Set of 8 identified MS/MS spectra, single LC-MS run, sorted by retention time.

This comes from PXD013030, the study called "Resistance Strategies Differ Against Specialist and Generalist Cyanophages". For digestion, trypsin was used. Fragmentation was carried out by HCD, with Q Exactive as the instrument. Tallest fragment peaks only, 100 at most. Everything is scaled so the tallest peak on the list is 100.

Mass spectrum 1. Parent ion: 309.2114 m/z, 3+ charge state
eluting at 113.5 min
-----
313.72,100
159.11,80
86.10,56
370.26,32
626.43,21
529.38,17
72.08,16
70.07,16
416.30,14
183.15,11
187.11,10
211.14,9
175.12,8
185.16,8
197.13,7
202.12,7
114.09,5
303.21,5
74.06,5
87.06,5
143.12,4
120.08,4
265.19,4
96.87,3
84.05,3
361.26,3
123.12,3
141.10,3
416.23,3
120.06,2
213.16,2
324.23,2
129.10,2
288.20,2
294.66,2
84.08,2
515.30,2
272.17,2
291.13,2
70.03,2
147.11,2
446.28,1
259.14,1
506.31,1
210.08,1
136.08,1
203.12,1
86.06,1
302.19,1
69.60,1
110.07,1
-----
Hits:
- SVLPLLKR: 99%
Modified residues: none
Precursor mass error: +0.4 ppm
Bond coverage: 6 of 7
Neutral mass: 924.612 Da
Peak assignments:
| m/z | ion |
|---|---|
| 175.12 | y1 |
| 303.21 | y2 |
| 416.30 | y3 |
| 529.38 | y4 |
| 265.19 | y4²⁺ |
| 626.43 | y5 |
| 313.72 | y5²⁺ |
| 370.26 | y6²⁺ |
| 187.11 | b2 |
| 159.11 | a2 |
| 183.15 | internal-LP-CO |
| 185.16 | internal-VL-CO |
| 211.14 | internal-LP |
| 213.16 | internal-VL |
| 324.23 | internal-LPL |
| 70.07 | immonium P |
| 72.08 | immonium V |
| 84.08 | immonium K-NH3 |
| 86.10 | immonium L/I |

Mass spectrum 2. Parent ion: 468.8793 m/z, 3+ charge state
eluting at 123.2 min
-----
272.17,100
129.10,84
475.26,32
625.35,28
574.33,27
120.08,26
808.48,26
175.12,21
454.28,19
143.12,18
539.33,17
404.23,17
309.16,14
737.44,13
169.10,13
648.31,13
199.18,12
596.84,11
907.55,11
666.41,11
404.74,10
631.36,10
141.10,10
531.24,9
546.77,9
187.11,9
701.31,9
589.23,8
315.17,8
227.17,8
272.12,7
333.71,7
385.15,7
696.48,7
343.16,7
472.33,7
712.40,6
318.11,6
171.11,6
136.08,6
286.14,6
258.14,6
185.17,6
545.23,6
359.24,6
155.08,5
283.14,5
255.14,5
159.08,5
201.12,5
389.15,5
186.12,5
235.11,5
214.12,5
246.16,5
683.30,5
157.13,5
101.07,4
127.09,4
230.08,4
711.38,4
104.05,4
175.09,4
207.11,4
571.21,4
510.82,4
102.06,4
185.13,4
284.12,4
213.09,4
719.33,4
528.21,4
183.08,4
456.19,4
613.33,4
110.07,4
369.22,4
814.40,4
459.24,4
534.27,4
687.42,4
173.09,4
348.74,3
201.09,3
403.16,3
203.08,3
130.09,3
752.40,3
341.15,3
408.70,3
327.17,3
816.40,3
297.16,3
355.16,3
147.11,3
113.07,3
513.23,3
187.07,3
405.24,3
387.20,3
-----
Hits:
- EAAMADPANFDPR: 99%
Modified residues: none
Precursor mass error: +1.5 ppm
Bond coverage: 9 of 12
Neutral mass: 1403.616 Da
Peak assignments:
| m/z | ion |
|---|---|
| 175.12 | y1 |
| 272.17 | y2 |
| 387.20 | y3 |
| 534.27 | y4 |
| 648.31 | y5 |
| 816.40 | y7 |
| 408.70 | y7²⁺ |
| 201.09 | b2 |
| 272.12 | b3 |
| 403.16 | b4 |
| 589.23 | b6 |
| 255.14 | y2-NH3 |
| 183.08 | b2-H2O |
| 385.15 | b4-H2O |
| 456.19 | b5-H2O |
| 571.21 | b6-H2O |
| 102.06 | a1 |
| 173.09 | a2 |
| 283.14 | internal-PAN |
| 284.12 | internal-ADP |
| 318.11 | internal-MAD |
| 355.16 | internal-ADPA |
| 389.15 | internal-AMAD |
| 545.23 | internal-PANFD |
| 104.05 | immonium M |
| 120.08 | immonium F |

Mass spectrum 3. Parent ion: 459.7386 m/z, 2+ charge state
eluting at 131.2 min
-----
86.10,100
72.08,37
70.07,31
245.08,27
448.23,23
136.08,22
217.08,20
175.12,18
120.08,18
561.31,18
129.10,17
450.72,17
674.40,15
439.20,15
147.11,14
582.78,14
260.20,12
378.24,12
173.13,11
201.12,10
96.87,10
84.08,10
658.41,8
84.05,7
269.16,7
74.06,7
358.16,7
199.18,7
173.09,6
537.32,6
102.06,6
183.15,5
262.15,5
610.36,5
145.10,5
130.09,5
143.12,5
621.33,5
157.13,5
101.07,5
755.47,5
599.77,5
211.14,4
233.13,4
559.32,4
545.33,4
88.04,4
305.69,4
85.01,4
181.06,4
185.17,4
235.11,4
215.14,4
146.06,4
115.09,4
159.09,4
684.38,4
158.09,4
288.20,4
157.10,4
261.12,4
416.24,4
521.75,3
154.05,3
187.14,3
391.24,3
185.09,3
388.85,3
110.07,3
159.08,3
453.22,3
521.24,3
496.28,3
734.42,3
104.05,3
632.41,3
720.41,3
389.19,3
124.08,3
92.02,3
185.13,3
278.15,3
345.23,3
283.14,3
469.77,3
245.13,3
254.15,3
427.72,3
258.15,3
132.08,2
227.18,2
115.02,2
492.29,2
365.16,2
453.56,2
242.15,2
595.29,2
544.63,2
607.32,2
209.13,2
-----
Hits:
- DELIWSR: 95%
Modified residues: none
Precursor mass error: +2.1 ppm
Bond coverage: 5 of 6
Neutral mass: 917.463 Da
Peak assignments:
| m/z | ion |
|---|---|
| 175.12 | y1 |
| 262.15 | y2 |
| 448.23 | y3 |
| 561.31 | y4 |
| 674.40 | y5 |
| 245.08 | b2 |
| 358.16 | b3 |
| 158.09 | y1-NH3 |
| 245.13 | y2-NH3 |
| 88.04 | a1 |
| 217.08 | a2 |
| 84.05 | immonium E-H2O |
| 86.10 | immonium L/I |
| 102.06 | immonium E |
| 159.09 | immonium W |

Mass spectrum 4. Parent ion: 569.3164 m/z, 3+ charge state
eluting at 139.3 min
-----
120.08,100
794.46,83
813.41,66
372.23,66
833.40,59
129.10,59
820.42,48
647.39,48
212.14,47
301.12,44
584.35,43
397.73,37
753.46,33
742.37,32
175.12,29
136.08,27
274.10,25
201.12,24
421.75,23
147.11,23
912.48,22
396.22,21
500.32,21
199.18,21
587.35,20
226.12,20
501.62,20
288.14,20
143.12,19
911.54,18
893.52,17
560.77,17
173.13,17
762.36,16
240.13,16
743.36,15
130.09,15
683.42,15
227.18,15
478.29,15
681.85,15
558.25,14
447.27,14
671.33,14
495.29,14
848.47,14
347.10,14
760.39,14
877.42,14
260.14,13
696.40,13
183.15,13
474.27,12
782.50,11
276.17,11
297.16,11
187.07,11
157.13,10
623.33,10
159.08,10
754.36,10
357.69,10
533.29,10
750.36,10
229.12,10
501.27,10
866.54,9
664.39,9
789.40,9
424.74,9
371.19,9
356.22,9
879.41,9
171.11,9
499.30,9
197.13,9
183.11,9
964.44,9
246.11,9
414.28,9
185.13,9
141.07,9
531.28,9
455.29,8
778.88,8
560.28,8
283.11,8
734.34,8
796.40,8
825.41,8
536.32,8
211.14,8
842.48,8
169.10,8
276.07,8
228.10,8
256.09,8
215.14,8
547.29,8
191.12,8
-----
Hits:
- ADQKDLAAVFFKPQK: 99%
Modified residues: none
Precursor mass error: +4.4 ppm
Bond coverage: 11 of 14
Neutral mass: 1704.927 Da
Peak assignments:
| m/z | ion |
|---|---|
| 147.11 | y1 |
| 372.23 | y3 |
| 500.32 | y4 |
| 647.39 | y5 |
| 794.46 | y6 |
| 397.73 | y6²⁺ |
| 893.52 | y7 |
| 447.27 | y7²⁺ |
| 696.40 | y12²⁺ |
| 187.07 | b2 |
| 558.25 | b5 |
| 671.33 | b6 |
| 742.37 | b7 |
| 813.41 | b8 |
| 912.48 | b9 |
| 129.10 | y1-H2O |
| 130.09 | y1-NH3 |
| 474.27 | y8-NH3²⁺ |
| 159.08 | a2 |
| 120.08 | immonium F |

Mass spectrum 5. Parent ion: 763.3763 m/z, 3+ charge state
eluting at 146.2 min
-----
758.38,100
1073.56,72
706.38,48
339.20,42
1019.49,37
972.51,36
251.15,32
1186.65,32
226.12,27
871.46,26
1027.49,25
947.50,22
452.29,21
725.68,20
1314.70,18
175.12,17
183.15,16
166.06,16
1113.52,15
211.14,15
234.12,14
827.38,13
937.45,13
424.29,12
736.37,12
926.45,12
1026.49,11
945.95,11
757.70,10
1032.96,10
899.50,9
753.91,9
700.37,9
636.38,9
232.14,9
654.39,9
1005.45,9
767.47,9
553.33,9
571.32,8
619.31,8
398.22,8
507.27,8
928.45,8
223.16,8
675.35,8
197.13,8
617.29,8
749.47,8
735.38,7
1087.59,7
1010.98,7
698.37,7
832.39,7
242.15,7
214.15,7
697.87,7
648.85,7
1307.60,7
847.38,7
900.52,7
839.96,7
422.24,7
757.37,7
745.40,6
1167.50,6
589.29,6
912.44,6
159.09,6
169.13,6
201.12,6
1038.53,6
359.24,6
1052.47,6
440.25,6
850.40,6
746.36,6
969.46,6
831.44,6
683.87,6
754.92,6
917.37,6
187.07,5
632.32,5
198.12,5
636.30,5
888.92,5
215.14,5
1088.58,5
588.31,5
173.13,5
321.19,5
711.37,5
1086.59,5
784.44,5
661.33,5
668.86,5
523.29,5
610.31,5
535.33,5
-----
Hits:
- IHFNLENIGHSGGPDEPDLAR: 99%
Modified residues: none
Precursor mass error: +3.9 ppm
Bond coverage: 15 of 20
Neutral mass: 2287.107 Da
Peak assignments:
| m/z | ion |
|---|---|
| 175.12 | y1 |
| 359.24 | y3 |
| 571.32 | y5 |
| 700.37 | y6 |
| 912.44 | y8 |
| 969.46 | y9 |
| 1026.49 | y10 |
| 1113.52 | y11 |
| 1307.60 | y13 |
| 832.39 | y16²⁺ |
| 888.92 | y17²⁺ |
| 945.95 | y18²⁺ |
| 1019.49 | y19²⁺ |
| 725.68 | y20³⁺ |
| 251.15 | b2 |
| 398.22 | b3 |
| 1038.53 | b9 |
| 1010.98 | y19-NH3²⁺ |
| 850.40 | b16-H2O²⁺ |
| 223.16 | a2 |
| 757.37 | precursor-H2O³⁺ |
| 757.70 | precursor-NH3³⁺ |
Likely interfering peptide: LPQITTLPNSVEGR/2 at m/z 762.92, with b2 211.14, y2 232.14, b3 339.20, b4 452.29, b5 553.33, y6 661.33, y7 758.38, y8 871.46, y9 972.51, y10 1073.56, y11 1186.65, y12 1314.70

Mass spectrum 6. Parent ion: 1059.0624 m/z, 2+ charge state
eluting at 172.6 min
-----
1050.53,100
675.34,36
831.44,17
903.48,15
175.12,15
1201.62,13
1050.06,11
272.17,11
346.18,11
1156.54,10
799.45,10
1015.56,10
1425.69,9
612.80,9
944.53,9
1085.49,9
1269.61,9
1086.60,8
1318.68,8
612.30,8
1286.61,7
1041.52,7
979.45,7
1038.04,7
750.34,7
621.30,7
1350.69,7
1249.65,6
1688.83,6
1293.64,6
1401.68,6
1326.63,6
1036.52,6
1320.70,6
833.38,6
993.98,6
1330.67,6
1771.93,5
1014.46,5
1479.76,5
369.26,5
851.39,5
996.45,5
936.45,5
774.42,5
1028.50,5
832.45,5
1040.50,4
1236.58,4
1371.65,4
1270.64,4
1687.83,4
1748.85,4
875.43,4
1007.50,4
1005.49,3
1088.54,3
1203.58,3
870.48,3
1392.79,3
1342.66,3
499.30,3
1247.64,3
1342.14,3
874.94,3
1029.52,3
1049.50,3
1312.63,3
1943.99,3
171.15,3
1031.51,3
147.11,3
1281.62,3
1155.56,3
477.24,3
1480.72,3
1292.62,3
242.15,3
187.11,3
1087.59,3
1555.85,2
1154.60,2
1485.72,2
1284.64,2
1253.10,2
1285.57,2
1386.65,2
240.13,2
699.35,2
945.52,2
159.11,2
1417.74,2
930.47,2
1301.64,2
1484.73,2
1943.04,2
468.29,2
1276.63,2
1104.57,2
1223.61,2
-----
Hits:
- RLVPGFEAPVNLVYSEGNR: 90%
Modified residues: none
Precursor mass error: +1.8 ppm
Bond coverage: 7 of 18
Neutral mass: 2116.110 Da
Peak assignments:
| m/z | ion |
|---|---|
| 175.12 | y1 |
| 346.18 | y3 |
| 1247.64 | y11 |
| 1318.68 | y12 |
| 1748.85 | y16 |
| 874.94 | y16²⁺ |
| 369.26 | b3 |
| 799.45 | b7 |
| 870.48 | b8 |
| 1392.79 | b13 |
| 1555.85 | b14 |
| 1771.93 | b16 |
| 1943.04 | b18 |
| 1301.64 | y12-NH3 |
| 1943.99 | y18-NH3 |
| 1050.06 | precursor-H2O²⁺ |
| 1050.53 | precursor-NH3²⁺ |

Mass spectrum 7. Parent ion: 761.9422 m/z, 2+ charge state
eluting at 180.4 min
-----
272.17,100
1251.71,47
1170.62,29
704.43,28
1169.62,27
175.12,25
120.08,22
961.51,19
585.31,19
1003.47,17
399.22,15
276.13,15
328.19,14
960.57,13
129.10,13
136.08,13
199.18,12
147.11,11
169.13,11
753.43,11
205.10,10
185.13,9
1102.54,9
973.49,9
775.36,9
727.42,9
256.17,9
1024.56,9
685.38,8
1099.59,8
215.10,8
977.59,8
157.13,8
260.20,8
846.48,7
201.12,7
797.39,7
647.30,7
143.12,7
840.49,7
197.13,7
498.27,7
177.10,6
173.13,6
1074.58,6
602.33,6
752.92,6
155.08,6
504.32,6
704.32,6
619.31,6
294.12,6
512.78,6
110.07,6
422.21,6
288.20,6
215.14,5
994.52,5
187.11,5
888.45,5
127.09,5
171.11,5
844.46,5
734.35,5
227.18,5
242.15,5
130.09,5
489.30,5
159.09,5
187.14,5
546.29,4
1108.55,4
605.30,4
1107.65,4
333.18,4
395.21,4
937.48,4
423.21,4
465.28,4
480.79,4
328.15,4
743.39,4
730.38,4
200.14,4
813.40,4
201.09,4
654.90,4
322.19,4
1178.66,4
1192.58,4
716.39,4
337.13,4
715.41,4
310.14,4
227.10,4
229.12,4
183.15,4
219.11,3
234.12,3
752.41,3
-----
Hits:
- DVIAFPLLRPEPR: 99%
Modified residues: none
Precursor mass error: +2.0 ppm
Bond coverage: 8 of 12
Neutral mass: 1521.870 Da
Peak assignments:
| m/z | ion |
|---|---|
| 175.12 | y1 |
| 272.17 | y2 |
| 498.27 | y4 |
| 977.59 | y8 |
| 489.30 | y8²⁺ |
| 654.90 | y11²⁺ |
| 704.43 | y12²⁺ |
| 215.10 | b2 |
| 328.19 | b3 |
| 399.22 | b4 |
| 546.29 | b5 |
| 1251.71 | b11 |
| 960.57 | y8-NH3 |
| 480.79 | y8-NH3²⁺ |
| 1178.66 | y10-NH3 |
| 187.11 | a2 |
| 753.43 | precursor-NH3²⁺ |
| 120.08 | immonium F |

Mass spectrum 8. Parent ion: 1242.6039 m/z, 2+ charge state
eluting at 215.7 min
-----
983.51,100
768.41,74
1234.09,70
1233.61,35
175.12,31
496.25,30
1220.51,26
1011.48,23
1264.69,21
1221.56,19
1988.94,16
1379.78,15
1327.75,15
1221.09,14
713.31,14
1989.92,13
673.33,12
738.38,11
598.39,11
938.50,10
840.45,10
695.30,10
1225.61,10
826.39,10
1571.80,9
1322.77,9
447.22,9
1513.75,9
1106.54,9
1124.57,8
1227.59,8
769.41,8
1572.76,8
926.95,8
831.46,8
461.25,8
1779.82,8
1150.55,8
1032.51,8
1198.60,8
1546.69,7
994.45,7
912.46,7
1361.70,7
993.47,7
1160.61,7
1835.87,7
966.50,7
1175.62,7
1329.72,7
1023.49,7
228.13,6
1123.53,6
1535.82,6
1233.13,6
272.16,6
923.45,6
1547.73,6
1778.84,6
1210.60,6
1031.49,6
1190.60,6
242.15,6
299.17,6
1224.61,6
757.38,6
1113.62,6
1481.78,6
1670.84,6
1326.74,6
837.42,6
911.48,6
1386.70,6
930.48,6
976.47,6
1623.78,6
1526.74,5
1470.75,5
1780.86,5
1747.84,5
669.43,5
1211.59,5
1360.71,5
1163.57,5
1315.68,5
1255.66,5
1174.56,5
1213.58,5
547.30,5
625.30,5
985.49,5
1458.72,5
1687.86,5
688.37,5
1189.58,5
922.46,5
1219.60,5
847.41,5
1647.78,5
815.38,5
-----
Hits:
- ANSMDIAMDRDNLVTVIESAYR: 90%
Modified residues: none
Precursor mass error: +6.0 ppm
Bond coverage: 8 of 21
Neutral mass: 2483.193 Da
Peak assignments:
| m/z | ion |
|---|---|
| 175.12 | y1 |
| 496.25 | y4 |
| 738.38 | y6 |
| 938.50 | y8 |
| 1264.69 | y11 |
| 1535.82 | y13 |
| 768.41 | y13²⁺ |
| 983.51 | y17²⁺ |
| 1106.54 | y19²⁺ |
| 1220.51 | b11 |
| 1546.69 | b14 |
| 1988.94 | b18 |
| 1361.70 | y12-H2O |
| 1032.51 | y18-NH3²⁺ |
| 815.38 | b15-H2O²⁺ |
| 1234.09 | precursor-NH3²⁺ |
| 228.13 | internal-NL |